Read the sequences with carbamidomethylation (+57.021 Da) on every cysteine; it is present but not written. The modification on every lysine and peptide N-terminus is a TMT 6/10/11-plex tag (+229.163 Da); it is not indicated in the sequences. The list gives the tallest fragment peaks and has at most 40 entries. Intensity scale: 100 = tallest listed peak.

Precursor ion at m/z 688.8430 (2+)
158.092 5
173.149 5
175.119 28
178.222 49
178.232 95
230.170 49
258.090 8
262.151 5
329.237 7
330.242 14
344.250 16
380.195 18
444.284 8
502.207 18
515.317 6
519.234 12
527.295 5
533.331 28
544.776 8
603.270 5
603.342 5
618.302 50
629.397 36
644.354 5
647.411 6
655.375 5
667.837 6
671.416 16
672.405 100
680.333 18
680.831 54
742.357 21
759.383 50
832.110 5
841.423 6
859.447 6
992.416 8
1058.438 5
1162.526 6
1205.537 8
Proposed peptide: REEDVPCSR
Estimated confidence: almost certain
Other contenders: none found
PTMs: only the fixed ones | Elemental formula: C52[13C]4H94N17[15N]O20S | Monoisotopic mass: 1375.6717 Da | Matched intensity: 36% | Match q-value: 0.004 | Neutral mass: 1375.671 Da | Order not fixed by the main ion series: R1-E2, P6-C7
Interpreted peaks:
y1: 175.119
y2: 262.151
y4: 519.234
y5: 618.302
b2: 515.317
b3: 644.354
b4: 759.383
b4^2: 380.195
y1-NH3: 158.092
y4-NH3: 502.207
b4-NH3: 742.357
b5-NH3: 841.423
precursor-NH3^2: 680.333
cleaved tag: 230.170

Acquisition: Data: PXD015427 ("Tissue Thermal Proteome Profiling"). The sample originates from Rattus norvegicus. The proteins had been digested by trypsin. Instrument: Q Exactive; fragmentation: HCD.